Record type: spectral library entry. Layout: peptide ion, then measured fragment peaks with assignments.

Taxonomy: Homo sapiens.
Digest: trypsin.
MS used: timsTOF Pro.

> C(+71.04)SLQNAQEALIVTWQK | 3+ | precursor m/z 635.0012
* 288.1380,99
* 309.1382,168
* 329.1530,90
* 357.1633,133 <b_3-H2O>
* 375.1795,128
* 399.1678,146
* 416.1972,125
* 443.2574,120
* 452.7848,99
* 461.1449,96
* 461.2501,164 <y_3>
* 503.2276,303 <b_4>
* 520.2600,139
* 541.3054,100
* 562.2964,755 <y_4>
* 563.2636,138
* 568.2680,118
* 587.2650,420
* 597.3168,110
* 597.3382,135
* 599.3345,115 <y_10-H2O(2+)>
* 610.3486,96
* 613.2887,145
* 617.2748,599 <b_5>
* 618.2466,150
* 619.8466,121
* 627.2530,95
* 654.3221,176
* 654.8370,99
* 661.3663,1000 <y_5>
* 671.2830,114 <b_6-NH3>
* 687.3928,104
* 688.3086,340 <b_6>
* 739.4702,96
* 755.3683,109
* 767.3992,206
* 773.4158,112
* 774.4497,693 <y_6>
* 783.3630,204
* 807.4382,121
* 815.4415,401
* 816.3765,187 <b_7>
* 827.5275,96
* 831.3583,107
* 881.4857,231
* 887.5362,273 <y_7>
* 897.3866,98
* 900.4343,96
* 928.5223,201
* 930.3920,122
* 945.4108,501 <b_8>
* 958.5685,219 <y_8>
* 962.4433,106
* 963.5231,96
* 980.5524,115
* 999.4181,152 <b_9-NH3>
* 1016.4440,182 <b_9>
* 1027.5107,115
* 1087.6166,154 <y_9>
* 1143.4954,125
* 1155.5063,292
* 1160.5225,108
* 1343.7264,134
* 1362.7384,780
ID confidence: secure

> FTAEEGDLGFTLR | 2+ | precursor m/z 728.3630
* 360.1609,164
* 412.2593,156
* 439.2182,130
* 552.3065,141
* 577.2706,143
* 593.3432,193 <y_5>
* 594.3408,206
* 611.2843,112
* 632.2505,135
* 632.2795,127
* 654.8148,136
* 687.3361,166
* 696.3690,164
* 698.2866,171
* 706.4244,278 <y_6>
* 706.8183,133
* 707.8328,123
* 708.4339,224
* 719.3270,184
* 771.3311,152
* 775.4235,201
* 778.8409,207
* 779.3339,339
* 779.3585,113
* 779.8320,427
* 802.4083,132
* 819.4401,304
* 820.3522,118
* 821.4550,245 <y_7>
* 827.3975,191
* 850.4670,394
* 855.4934,159
* 859.3997,152
* 878.3607,161
* 878.4711,1000 <y_8>
* 879.4344,200
* 904.4197,119
* 949.5338,166
* 974.4933,137
* 1007.5130,462 <y_9>
* 1008.5369,162
* 1011.4742,113
* 1041.5222,130
* 1045.5585,124
* 1068.4771,123
* 1109.5541,124
* 1115.5544,154
* 1127.5482,149
* 1136.5557,324 <y_10>
* 1183.5985,248
* 1189.5933,258 <y_11-H2O>
* 1207.5944,447 <y_11>
* 1215.5502,214
* 1242.6376,298
* 1309.5875,137
* 1327.7419,138
* 1363.7224,151
* 1374.7062,115
* 1388.6201,132
* 1392.7185,548
* 1423.6738,219
* 1436.6930,178
* 1455.6577,784
* 1455.7816,290
ID confidence: secure

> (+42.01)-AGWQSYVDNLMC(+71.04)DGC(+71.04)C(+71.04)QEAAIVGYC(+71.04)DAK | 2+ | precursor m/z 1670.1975
* 333.1806,24 <y_3>
* 357.1592,25 <b_3>
* 364.2434,22
* 507.2229,254 <y_4>
* 554.2347,26 <b_5-H2O>
* 572.2431,39 <b_5>
* 640.3744,22
* 670.2847,134 <y_5>
* 717.3044,99 <b_6-H2O>
* 727.3067,760 <y_6>
* 730.3082,62
* 730.3325,32
* 735.3190,38 <b_6>
* 808.3452,29
* 826.3762,373 <y_7>
* 826.3999,47
* 829.3619,31
* 830.3785,29
* 834.3802,168 <b_7>
* 939.4641,295 <y_8>
* 941.4566,73
* 950.4125,65
* 1010.4920,297 <y_9>
* 1023.3283,37
* 1063.4330,28 <b_9>
* 1064.4486,52
* 1067.4076,24
* 1081.5393,202 <y_10>
* 1094.3783,21
* 1101.5767,24
* 1130.5105,27
* 1154.3389,27
* 1159.5042,27 <b_10-NH3>
* 1176.5011,51
* 1176.5278,275 <b_10>
* 1272.6450,27
* 1282.0945,25
* 1290.5623,21 <b_11-NH3>
* 1307.5817,130 <b_11>
* 1338.6222,29 <y_12>
* 1386.0764,27
* 1421.1188,26
* 1441.6658,23
* 1481.3141,31
* 1492.6353,36
* 1509.2742,23
* 1513.6797,47
* 1530.1331,33
* 1569.2026,25
* 1585.6649,52
* 1615.6443,28
* 1615.9980,28
* 1629.7012,23
* 1661.7506,34
* 1668.5587,47
* 1672.1602,48
* 2605.0706,34 <y_22>
* 2855.1658,161 <y_24>
* 3226.3738,91 <y_27>
* 3322.3608,195
* 3337.4250,128
* 3337.6123,165
* 3339.5378,1000
* 3341.3899,362
ID confidence: secure